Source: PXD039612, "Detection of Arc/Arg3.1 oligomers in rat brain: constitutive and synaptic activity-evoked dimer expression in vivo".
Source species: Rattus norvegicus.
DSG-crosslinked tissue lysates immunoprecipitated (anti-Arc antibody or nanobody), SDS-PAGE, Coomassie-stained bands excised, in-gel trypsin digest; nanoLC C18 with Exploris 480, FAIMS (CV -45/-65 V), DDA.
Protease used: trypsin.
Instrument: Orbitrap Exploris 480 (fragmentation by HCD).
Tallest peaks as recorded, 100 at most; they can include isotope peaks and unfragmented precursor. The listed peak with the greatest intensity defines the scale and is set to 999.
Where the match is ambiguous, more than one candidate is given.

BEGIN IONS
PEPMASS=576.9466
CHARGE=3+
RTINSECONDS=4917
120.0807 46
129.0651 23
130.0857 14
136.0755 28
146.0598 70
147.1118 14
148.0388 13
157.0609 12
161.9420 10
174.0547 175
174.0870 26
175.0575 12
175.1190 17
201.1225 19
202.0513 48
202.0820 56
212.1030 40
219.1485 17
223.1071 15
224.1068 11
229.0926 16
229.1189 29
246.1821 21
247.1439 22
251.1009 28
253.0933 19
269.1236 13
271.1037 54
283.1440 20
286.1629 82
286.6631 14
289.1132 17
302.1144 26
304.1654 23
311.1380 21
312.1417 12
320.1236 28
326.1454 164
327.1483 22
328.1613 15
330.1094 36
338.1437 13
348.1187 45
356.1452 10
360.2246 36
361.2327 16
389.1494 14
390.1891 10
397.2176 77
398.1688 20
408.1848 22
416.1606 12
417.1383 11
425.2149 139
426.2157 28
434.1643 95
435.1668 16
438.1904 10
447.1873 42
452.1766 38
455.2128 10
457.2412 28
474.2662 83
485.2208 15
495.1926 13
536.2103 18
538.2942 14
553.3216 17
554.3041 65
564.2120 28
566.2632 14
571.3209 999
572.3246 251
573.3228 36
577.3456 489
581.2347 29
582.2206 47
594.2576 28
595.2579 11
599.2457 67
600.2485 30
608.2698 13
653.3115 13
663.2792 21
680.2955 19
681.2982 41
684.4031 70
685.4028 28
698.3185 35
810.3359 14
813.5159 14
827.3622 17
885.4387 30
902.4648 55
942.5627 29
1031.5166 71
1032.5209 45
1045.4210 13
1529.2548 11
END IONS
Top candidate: NSSYFVEW[+31.9898]IPNNVK (probable, 90%)
Modifications: dioxidation on W8 | Precursor error: +1.4 ppm | Measured neutral mass: 1727.818 Da | Order not fixed by the main ion series: N1-S2
Peak assignments:
Imm-F	120.0807
y1-NH3	130.0857
Imm-Y	136.0755
y1	147.1118
a2	174.0870
internal-VE-CO	201.1225
b2	202.0820
internal-PN	212.1030
internal-FV-CO	219.1485
internal-SY-CO	223.1071
internal-NN	229.0926
internal-VE	229.1189
y2	246.1821
internal-FV	247.1439
internal-SY	251.1009
b3-H2O	271.1037
internal-YF-CO	283.1440
y5^2	286.1629
y5^2+i	286.6631
b3	289.1132
internal-YF	311.1380
internal-EW[+31.9898]-CO	320.1236
internal-PNN	326.1454
internal-PNN+i	327.1483
internal-NNV	328.1613
internal-EW[+31.9898]-H2O	330.1094
internal-EW[+31.9898]	348.1187
y3	360.2246
internal-SYF	398.1688
internal-PNNV	425.2149
internal-PNNV+i	426.2157
b4-H2O	434.1643
b4-H2O+i	435.1668
internal-VEW[+31.9898]	447.1873
b4	452.1766
y4-NH3	457.2412
y4	474.2662
y5	571.3209
y5+i	572.3246
y5+2i	573.3228
b5-H2O	581.2347
b5-NH3	582.2206
internal-FVEW[+31.9898]	594.2576
internal-FVEW[+31.9898]+i	595.2579
b5	599.2457
b5+i	600.2485
b6-H2O	680.2955
b6-NH3	681.2982
y6	684.4031
y6+i	685.4028
b6	698.3185
b7-NH3	810.3359
b7	827.3622
y7-NH3	885.4387
y7	902.4648
y8	1031.5166
y8+i	1032.5209
b8	1045.4210